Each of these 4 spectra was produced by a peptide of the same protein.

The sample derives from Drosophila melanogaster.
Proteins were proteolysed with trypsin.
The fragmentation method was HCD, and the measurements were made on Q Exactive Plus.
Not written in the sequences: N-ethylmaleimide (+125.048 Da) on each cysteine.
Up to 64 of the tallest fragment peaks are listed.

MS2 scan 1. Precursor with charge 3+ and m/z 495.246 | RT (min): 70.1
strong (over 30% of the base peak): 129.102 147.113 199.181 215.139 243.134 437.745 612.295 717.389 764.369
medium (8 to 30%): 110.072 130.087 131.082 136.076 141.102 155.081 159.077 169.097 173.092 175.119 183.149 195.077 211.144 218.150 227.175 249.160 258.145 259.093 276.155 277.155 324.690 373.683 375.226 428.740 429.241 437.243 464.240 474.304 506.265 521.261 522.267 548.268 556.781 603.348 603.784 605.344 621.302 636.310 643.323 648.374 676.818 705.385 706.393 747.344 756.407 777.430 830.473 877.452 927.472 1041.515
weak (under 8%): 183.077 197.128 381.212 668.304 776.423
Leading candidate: LEEANGNIHMVEK
Match confidence: 99%
Runners-up: -
Explained peaks: immonium H (110.072), y1-H2O (129.102), y1-NH3 (130.087), y1 (147.113), a2 (215.139), b2 (243.134), y2-H2O (258.145), internal-EE (259.093), y2 (276.155), y3 (375.226), y8++ (464.240), y4 (506.265), y9++ (521.261), y10-NH3++ (548.268), y10++ (556.781), y11-H2O++ (612.295), y11++ (621.302), y5 (643.323), y12-H2O++ (676.818), y6 (756.407), y8 (927.472), y9 (1041.515)

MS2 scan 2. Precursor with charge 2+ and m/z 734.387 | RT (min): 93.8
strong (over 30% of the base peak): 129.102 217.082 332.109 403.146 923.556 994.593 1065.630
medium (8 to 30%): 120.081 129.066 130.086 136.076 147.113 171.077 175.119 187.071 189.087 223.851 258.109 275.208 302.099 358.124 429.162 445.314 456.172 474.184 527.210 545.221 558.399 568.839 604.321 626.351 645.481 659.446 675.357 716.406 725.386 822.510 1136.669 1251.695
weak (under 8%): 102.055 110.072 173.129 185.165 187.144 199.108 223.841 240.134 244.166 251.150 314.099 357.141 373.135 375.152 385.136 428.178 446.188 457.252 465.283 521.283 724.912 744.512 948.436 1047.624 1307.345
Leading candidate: TDDAAATYTLGLKK
Match confidence: 99%
Runners-up: -
Explained peaks: y1-H2O (129.102), y1-NH3 (130.086), immonium Y (136.076), y1 (147.113), internal-DA (187.071), a2 (189.087), b2 (217.082), internal-DAA (258.109), y2 (275.208), internal-DDA (302.099), b3-H2O (314.099), b3 (332.109), internal-DDAA (373.135), a4 (375.152), b4-H2O (385.136), b4 (403.146), y4 (445.314), a5 (446.188), b5-H2O (456.172), b5 (474.184), b6-H2O (527.210), b6 (545.221), y5 (558.399), y11++ (568.839), y12++ (626.351), y6 (659.446), y13-NH3++ (675.357), prec-H2O++ (725.386), y7 (822.510), y8 (923.556), y9 (994.593), y10-H2O (1047.624), y10 (1065.630), y11 (1136.669), y12 (1251.695)

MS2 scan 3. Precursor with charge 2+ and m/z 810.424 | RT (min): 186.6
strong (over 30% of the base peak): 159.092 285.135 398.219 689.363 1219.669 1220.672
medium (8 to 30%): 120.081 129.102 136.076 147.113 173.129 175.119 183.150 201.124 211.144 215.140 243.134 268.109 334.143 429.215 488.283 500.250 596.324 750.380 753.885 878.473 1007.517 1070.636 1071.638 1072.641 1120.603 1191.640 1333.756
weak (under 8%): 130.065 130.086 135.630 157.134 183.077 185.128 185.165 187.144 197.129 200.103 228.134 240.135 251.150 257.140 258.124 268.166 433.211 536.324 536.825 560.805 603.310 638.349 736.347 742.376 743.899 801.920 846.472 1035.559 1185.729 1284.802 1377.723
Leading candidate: LEWALEKFDEALR
Match confidence: 99%
Runners-up: -
Explained peaks: immonium F (120.081), immonium W (159.092), y1 (175.119), a2 (215.140), b2 (243.134), b3 (429.215), y4 (488.283), b4 (500.250), y9++ (560.805), y10++ (596.324), y5 (603.310), y11++ (689.363), b6 (742.376), y6 (750.380), y12++ (753.885), prec-NH3++ (801.920), y7 (878.473), y8 (1007.517), y9 (1120.603), y10 (1191.640), y11 (1377.723)

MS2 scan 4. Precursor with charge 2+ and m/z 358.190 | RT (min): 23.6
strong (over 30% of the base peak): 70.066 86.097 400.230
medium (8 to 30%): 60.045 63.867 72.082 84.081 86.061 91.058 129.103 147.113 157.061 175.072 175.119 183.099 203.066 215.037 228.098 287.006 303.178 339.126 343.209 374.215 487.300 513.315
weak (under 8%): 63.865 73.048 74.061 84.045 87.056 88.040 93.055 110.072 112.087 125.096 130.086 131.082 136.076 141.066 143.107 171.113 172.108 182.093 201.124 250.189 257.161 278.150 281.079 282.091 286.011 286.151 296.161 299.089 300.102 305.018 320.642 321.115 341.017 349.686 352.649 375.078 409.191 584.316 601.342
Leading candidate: SDIGPAR
Match confidence: 95%
Runners-up: -
Explained peaks: a1 (60.045), immonium P (70.066), immonium L/I (86.097), immonium D (88.040), immonium R-NH3 (112.087), a2 (175.072), y1 (175.119), b2 (203.066), y5++ (257.161), y3 (343.209), y4 (400.230), y5 (513.315)

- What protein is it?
  Pre-mRNA-processing factor 6 (Prp6, Q9VVU6).

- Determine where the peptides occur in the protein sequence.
  SDIGPAR (41-47), LEEANGNIHMVEK (463-475), LEWALEKFDEALR (674-686), TDDAAATYTLGLKK (715-728).

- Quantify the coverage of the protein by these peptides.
  Together they cover 47 out of 931 residues (5%).